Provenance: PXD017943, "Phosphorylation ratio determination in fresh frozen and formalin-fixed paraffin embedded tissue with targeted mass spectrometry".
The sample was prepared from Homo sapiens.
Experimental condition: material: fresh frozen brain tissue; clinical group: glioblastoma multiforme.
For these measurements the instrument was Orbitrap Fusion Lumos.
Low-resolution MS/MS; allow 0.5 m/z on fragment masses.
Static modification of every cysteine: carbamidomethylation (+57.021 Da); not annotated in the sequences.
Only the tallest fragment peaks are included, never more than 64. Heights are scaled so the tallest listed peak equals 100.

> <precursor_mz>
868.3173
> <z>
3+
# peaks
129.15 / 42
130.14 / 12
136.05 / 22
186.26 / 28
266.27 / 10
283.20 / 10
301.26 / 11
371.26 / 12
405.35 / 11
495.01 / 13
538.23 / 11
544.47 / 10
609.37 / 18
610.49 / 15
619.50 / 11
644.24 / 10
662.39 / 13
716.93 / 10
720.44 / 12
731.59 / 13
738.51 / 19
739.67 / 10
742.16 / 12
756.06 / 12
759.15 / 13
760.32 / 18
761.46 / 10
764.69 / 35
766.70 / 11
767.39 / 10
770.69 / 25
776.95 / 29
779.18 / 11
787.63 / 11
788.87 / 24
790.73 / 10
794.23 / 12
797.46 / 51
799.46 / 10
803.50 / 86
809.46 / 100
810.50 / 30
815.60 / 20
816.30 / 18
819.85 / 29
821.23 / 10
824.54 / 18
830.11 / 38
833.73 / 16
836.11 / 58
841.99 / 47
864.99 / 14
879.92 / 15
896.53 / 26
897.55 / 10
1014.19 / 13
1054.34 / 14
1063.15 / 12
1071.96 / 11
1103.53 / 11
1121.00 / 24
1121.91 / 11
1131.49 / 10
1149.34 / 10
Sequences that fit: no peptide assigned
Measured neutral mass: 2601.930 Da